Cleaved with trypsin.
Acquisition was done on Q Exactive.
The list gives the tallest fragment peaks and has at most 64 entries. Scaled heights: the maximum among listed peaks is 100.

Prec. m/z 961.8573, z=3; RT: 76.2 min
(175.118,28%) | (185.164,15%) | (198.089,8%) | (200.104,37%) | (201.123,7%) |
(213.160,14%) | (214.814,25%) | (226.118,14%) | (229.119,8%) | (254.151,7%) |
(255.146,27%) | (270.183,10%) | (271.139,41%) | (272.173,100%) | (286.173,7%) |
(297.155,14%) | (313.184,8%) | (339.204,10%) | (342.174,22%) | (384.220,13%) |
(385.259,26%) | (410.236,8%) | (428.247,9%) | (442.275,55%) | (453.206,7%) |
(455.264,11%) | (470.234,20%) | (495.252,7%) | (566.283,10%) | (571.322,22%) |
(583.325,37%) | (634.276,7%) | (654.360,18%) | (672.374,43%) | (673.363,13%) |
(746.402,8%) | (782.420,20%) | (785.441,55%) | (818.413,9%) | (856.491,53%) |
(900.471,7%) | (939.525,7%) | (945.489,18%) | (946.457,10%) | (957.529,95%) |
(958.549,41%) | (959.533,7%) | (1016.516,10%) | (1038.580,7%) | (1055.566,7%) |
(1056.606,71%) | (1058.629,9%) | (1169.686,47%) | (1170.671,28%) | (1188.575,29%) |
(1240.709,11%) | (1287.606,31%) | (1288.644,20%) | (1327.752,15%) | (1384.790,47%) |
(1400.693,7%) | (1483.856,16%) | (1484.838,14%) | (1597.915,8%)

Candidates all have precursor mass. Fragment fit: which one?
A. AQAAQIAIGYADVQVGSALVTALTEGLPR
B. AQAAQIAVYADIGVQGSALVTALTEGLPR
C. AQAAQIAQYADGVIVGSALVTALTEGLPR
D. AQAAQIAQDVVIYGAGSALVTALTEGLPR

AQAAQIAQYADGVIVGSALVTALTEGLPR (C). The matched b and y ions number 22 for A, 20 for B, 26 for C and 21 for D.

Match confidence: 99%
Annotation: y1 175.118, y2 272.173, y3 385.259, y4 442.275, y5 571.322, y6 672.374, y7 785.441, y8 856.491, y9 957.529, y10 1056.606, y11 1169.686, y12 1240.709, y13 1327.752, y14 1384.790, y15 1483.856, b2 200.104, b3 271.139, b4 342.174, b5 470.234, b6 583.325, b7 654.360, b8 782.420, b9 945.489, b10 1016.516, b12 1188.575, b14 1400.693, y2-NH3 255.146, y7-H2O^2 384.220, y9-H2O 939.525, y10-H2O 1038.580, b5-NH3 453.206, b6-NH3 566.283, internal-VI-CO 185.164, internal-VT 201.123, internal-VI 213.160, internal-GVI 270.183